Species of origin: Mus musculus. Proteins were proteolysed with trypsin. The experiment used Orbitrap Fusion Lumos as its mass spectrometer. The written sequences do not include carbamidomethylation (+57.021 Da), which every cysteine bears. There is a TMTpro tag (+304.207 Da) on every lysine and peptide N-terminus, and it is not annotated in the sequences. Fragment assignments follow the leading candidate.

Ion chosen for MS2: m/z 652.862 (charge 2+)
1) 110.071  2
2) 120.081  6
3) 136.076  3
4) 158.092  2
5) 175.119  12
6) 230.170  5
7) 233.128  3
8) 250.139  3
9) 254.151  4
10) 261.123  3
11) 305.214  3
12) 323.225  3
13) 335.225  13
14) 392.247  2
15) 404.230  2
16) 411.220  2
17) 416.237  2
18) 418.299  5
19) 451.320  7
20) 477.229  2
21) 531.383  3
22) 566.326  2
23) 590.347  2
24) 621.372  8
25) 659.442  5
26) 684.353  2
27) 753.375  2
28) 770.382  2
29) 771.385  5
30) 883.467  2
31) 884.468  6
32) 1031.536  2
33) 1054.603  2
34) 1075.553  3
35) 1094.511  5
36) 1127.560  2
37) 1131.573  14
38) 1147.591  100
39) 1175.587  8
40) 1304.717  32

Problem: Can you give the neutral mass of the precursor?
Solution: 1303.709 Da, the result of (m/z minus 1.00728) times 2.

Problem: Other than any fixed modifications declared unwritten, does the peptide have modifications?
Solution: No, none to report.

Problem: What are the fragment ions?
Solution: 175.119 y1, 621.372 y5, 392.247 b1, 684.353 b3, 771.385 b4, 884.468 b5, 1031.536 b6, 158.092 y1-NH3, 404.230 y3-NH3, 753.375 b4-H2O, 1304.717 parent, 120.081 imm(F), 136.076 imm(Y), 305.214 cleaved tag

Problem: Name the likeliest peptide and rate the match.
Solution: SYESLFVR
Match confidence: 0.99
Lower-ranked matches: none

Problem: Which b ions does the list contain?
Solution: b1, b3, b4, b5 and b6.

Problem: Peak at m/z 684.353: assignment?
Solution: The peak at m/z 684.353 belongs to b3, i.e. the first 3 residues (SYE), charge 1+.

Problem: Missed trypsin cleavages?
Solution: Zero.

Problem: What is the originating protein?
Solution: Cartilage-associated protein (Crtap, Q9CYD3), residues 204 to 211.